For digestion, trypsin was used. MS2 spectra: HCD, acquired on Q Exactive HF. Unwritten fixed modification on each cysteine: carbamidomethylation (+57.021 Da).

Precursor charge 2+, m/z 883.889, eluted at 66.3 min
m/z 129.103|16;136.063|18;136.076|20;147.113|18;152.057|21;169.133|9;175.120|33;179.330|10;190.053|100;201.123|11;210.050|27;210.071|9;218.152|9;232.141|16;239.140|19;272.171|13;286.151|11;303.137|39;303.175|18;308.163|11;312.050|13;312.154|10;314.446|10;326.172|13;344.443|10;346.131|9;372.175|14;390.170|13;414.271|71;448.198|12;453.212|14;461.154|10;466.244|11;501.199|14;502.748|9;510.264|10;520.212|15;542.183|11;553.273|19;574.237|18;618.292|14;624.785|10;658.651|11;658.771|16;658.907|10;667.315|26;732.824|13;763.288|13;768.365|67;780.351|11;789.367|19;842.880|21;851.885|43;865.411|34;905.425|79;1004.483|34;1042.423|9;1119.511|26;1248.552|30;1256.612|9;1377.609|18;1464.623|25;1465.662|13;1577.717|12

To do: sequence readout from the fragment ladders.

The neutral mass of the precursor (m/z 883.889, 2+) is 1765.763 Da.

Reading from the C-terminal end, the y series starts at water plus a proton (19.018):
y1 175.120: +156.102 = R
y2 232.141: +57.021 = G
y3 303.175: +71.034 = A
y4 466.244: +163.069 = Y
y5 553.273: +87.029 = S
y6 667.315: +114.042 = N
y7 768.365: +101.050 = T
y8 905.425: +137.060 = H
y9 1004.483: +99.058 = V
y10 1119.511: +115.028 = D
y11 1248.552: +129.041 = E
y12 1377.609: +129.057 = E
y14 1577.717: +200.108 = possibly L/I + S, or T + V
From the last y ion to the intact peptide (MH+): 189.05 = M(+15.99) with the terminal +42.01

In the b series, reading runs from the N-terminus and begins at a proton (1.007):
b1 190.053: +189.046 = M(+15.99) with the terminal +42.01
b2 303.137: +113.084 = L/I
b3 390.170: +87.033 = S
b? 763.288: +373.118 = a gap, not read here

For the matched peptide, (+42.01)-M(+15.99)LSEEDVHTNSYAGR, the calculated mass is 1765.758 Da. Telling L from I takes more than these masses.

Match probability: 0.99
Assignments: 175.120: y1 | 232.141: y2 | 303.175: y3 | 466.244: y4 | 553.273: y5 | 667.315: y6 | 768.365: y7 | 905.425: y8 | 453.212: y8++ | 1004.483: y9 | 502.748: y9++ | 1119.511: y10 | 1248.552: y11 | 624.785: y11++ | 1377.609: y12 | 732.824: y13++ | 1577.717: y14 | 789.367: y14++ | 190.053: b1 | 303.137: b2 | 390.170: b3 | 763.288: b6 | 1464.623: b12 | 286.151: y3-NH3 | 780.351: y14-H2O++ | 239.140: b2-CH4SO | 326.172: b3-CH4SO | 501.199: b4-H2O | 851.885: precursor-CH4SO++ | 201.123: internal LS | 461.154: internal SEED | 136.076: immonium Y